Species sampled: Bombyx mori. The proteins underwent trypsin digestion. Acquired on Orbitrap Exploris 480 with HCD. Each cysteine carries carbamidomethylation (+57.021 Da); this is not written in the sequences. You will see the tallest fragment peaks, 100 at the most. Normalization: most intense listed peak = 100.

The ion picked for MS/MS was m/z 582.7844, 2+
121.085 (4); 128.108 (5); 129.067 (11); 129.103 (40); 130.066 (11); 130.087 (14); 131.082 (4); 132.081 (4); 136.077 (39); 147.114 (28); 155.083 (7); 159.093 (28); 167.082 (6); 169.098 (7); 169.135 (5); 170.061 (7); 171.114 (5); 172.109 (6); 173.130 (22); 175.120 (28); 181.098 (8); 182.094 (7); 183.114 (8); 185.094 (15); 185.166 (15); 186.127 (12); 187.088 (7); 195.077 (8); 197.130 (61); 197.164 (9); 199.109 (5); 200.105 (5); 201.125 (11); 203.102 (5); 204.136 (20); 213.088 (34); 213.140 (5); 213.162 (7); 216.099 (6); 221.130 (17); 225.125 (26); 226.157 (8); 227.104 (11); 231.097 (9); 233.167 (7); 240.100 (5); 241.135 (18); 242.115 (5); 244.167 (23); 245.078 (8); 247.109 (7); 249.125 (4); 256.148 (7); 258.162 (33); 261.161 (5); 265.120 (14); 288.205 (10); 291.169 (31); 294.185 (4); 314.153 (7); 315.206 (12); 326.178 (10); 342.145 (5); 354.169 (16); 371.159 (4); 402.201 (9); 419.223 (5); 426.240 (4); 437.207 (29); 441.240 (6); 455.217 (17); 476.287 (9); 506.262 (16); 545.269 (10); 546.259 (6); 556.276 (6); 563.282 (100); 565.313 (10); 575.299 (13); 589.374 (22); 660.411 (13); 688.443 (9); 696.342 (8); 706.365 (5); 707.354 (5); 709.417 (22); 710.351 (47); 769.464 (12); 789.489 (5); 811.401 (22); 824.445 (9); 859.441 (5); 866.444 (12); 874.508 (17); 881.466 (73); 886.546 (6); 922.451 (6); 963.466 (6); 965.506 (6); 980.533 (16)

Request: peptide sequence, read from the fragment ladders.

The precursor, m/z 582.7844 with charge state 2+, has neutral mass 1163.554 Da.

The y ions, taken from the C-terminus, build up from water plus a proton (19.018):
y1 147.114: +128.096 = K
y2 204.136: +57.022 = G
y3 291.169: +87.033 = S
y5 506.262: +215.093 = possibly N + T, or Q + S
y6 563.282: +57.020 = G
y7 710.351: +147.069 = F
y8 811.401: +101.050 = T
The whole peptide (MH+) lies 353.16 above the last y ion, matching residues left unassigned

Here is the b series, read from the N-terminus and starting from a proton (1.007):
b(n) 225.125: +224.118 = residues left unassigned
b(n) 354.169: +129.044 = E
b(n) 455.217: +101.048 = T

The steps fix [224.118]ETFG[215.093]SGK, where a mass stands for residues that they leave open.

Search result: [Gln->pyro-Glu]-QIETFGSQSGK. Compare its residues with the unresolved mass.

Gap 224.118 -> [Gln->pyro-Glu]-QI (224.116)
Gap 215.093 -> SQ (215.091)
Peptide mass: 1163.546 Da (calculated).

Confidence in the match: 99%
Explained peaks: 129.103 -> y1-H2O, 130.087 -> y1-NH3, 147.114 -> y1, 186.127 -> y2-H2O, 197.130 -> a2, 204.136 -> y2, 225.125 -> b2, 291.169 -> y3, 354.169 -> b3, 402.201 -> y4-NH3, 437.207 -> b4-H2O, 455.217 -> b4, 506.262 -> y5, 545.269 -> y6-H2O, 546.259 -> y6-NH3, 563.282 -> y6, 710.351 -> y7, 811.401 -> y8